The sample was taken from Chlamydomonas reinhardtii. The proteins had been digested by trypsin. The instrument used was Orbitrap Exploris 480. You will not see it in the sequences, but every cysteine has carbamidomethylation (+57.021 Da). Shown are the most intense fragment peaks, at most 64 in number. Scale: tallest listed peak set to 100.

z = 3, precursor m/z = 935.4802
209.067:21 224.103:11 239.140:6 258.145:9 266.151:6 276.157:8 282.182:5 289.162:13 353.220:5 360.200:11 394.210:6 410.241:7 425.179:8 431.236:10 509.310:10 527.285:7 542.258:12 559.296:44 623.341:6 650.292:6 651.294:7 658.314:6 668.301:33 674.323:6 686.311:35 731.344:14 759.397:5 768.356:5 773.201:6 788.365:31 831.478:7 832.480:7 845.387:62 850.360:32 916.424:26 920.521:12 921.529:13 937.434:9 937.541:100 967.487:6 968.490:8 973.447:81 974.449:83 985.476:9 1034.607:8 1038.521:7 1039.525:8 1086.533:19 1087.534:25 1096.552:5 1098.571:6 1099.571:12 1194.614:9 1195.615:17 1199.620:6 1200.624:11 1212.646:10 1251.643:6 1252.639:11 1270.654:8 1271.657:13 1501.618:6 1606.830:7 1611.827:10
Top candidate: GSPSGGSGVPALAGVGPSVALLGAGGGDGAAAGGR 99%
Modifications: none
Molecular formula: C117H194N38O42
Theoretical neutral mass: 2803.4213 Da
Error: -0.9 ppm
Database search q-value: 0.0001
From protein: RCK N-terminal domain-containing protein (CHLRE_16g687450v5, A0A2K3CUL6)
Residues: 421-455
Species: Chlamydomonas reinhardtii
Observed mass: 2803.419 Da
Matched peaks:
mz,ion
224.10,b3-H2O
258.15,internal-SVA
282.18,internal-PAL
289.16,y3
353.22,internal-PALA
360.20,y4
410.24,internal-PALAG
425.18,b6-H2O
431.24,y5
509.31,internal-PALAGV
559.30,y7
658.31,a9
668.30,b9-H2O
674.32,y8
686.31,b9
731.34,y9
788.37,y10
845.39,y11
916.42,y12
967.49,b12
968.49,b12 13C
973.45,y13
974.45,y13 13C
1038.52,b13
1039.53,b13 13C
1086.53,y14
1087.53,y14 13C
1194.61,b15
1199.62,y15
1251.64,b16
1252.64,y16-H2O
1270.65,y16
1271.66,y16 13C